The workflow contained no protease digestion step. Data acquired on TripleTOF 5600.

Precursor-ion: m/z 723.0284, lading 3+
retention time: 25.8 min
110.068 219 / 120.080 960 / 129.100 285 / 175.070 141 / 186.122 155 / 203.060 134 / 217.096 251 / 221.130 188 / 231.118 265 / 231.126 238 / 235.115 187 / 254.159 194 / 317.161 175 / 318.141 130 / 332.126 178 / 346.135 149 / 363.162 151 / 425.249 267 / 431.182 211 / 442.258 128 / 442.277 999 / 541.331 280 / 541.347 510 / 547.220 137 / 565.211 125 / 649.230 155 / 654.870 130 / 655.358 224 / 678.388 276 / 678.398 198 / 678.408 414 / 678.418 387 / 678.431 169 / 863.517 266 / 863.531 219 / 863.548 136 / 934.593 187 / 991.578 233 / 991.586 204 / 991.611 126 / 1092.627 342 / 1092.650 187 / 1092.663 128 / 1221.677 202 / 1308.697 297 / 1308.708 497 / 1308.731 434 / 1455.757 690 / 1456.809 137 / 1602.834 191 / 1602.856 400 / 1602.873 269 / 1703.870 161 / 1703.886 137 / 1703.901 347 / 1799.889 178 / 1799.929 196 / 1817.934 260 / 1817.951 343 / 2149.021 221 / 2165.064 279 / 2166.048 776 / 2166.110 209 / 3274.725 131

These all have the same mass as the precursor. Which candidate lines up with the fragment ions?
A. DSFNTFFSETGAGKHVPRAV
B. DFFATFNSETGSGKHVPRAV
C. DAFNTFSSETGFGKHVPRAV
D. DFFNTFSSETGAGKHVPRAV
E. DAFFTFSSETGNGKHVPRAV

A, i.e. DSFNTFFSETGAGKHVPRAV. Count the b and y ions that match: 14 for A, 4 for B, 4 for C, 10 for D and 4 for E.

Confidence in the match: near certain
Fragment ions: 120.080 = immonium F, 175.070 = a2, 186.122 = GK internal, 254.159 = PR internal, 332.126 = b3-18, 363.162 = FNT internal, 425.249 = y4-17, 442.277 = y4, 541.347 = y5, 547.220 = b5-18, 565.211 = b5, 654.870 = y13(2+), 678.408 = y6, 863.517 = y8, 991.578 = y10, 1092.627 = y11, 1221.677 = y12, 1308.697 = y13, 1455.757 = y14, 1602.834 = y15, 1703.886 = y16, 1799.929 = y17-18, 1817.934 = y17